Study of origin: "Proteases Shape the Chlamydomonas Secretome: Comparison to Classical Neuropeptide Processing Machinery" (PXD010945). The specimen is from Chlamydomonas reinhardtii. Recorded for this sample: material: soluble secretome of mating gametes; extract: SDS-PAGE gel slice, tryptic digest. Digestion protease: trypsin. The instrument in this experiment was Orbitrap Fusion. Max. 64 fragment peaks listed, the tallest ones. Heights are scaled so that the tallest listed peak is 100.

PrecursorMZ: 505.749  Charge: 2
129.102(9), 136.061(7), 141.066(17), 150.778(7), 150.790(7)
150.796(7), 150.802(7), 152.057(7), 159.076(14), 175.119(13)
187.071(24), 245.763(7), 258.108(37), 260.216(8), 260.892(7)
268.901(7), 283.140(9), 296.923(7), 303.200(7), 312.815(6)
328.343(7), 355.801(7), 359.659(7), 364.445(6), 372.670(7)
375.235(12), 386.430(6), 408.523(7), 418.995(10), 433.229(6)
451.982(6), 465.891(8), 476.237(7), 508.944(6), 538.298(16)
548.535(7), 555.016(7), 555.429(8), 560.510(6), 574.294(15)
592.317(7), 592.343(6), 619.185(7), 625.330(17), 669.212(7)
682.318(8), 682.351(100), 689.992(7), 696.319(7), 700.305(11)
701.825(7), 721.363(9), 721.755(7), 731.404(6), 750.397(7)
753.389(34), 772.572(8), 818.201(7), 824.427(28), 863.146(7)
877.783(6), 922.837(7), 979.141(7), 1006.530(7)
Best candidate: ADAAGSYSLR (confidence 99%)
Monoisotopic mass: 1009.4829 Da
Matched intensity: 42%
Protein: CBM20 domain-containing protein (CHLRE_09g394621v5, A0A2K3DEH1)
Protein positions: 855-864
Organism: Chlamydomonas reinhardtii
Residues whose order the peaks leave open: A1-D2, S8-L9
Explained peaks:
129.102(9) (?), 136.061(7) (?), 141.066(17) (?), 150.778(7) (?), 150.790(7) (?)
150.796(7) (?), 150.802(7) (?), 152.057(7) (?), 159.076(14) (a2), 175.119(13) (y1)
187.071(24) (b2), 245.763(7) (?), 258.108(37) (b3), 260.216(8) (?), 260.892(7) (?)
268.901(7) (?), 283.140(9) (?), 296.923(7) (?), 303.200(7) (?), 312.815(6) (?)
328.343(7) (?), 355.801(7) (?), 359.659(7) (?), 364.445(6) (?), 372.670(7) (?)
375.235(12) (y3), 386.430(6) (?), 408.523(7) (?), 418.995(10) (?), 433.229(6) (?)
451.982(6) (?), 465.891(8) (?), 476.237(7) (?), 508.944(6) (?), 538.298(16) (y4)
548.535(7) (?), 555.016(7) (?), 555.429(8) (?), 560.510(6) (?), 574.294(15) (?)
592.317(7) (?), 592.343(6) (?), 619.185(7) (?), 625.330(17) (y5), 669.212(7) (?)
682.318(8) (?), 682.351(100) (y6), 689.992(7) (?), 696.319(7) (?), 700.305(11) (?)
701.825(7) (?), 721.363(9) (?), 721.755(7) (?), 731.404(6) (?), 750.397(7) (?)
753.389(34) (y7), 772.572(8) (?), 818.201(7) (?), 824.427(28) (y8), 863.146(7) (?)
877.783(6) (?), 922.837(7) (?), 979.141(7) (?), 1006.530(7) (?)